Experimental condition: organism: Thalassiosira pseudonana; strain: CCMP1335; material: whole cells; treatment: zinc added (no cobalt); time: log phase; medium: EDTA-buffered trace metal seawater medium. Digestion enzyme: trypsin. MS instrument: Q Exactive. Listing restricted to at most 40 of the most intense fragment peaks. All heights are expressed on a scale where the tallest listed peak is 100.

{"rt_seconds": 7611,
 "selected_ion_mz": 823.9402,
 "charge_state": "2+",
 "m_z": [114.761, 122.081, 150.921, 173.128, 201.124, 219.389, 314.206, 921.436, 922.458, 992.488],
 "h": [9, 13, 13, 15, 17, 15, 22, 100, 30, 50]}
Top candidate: TVLVELAPEYGQTAR
Match confidence: 0.90
Next best: -
Formula: C73H119N19O24; Calculated mass: 1645.8675 Da; Precursor mass error: -1.0 ppm; Protein match: Uncharacterized protein (THAPSDRAFT_2362, B8BU53); Position in protein: 368-382; Stretches of unproven order: T1-V2, V4-L6, P8-R15
Interpreted peaks: a2 at 173.128 | b2 at 201.124 | b3 at 314.206 | y8 at 921.436 | y9 at 992.488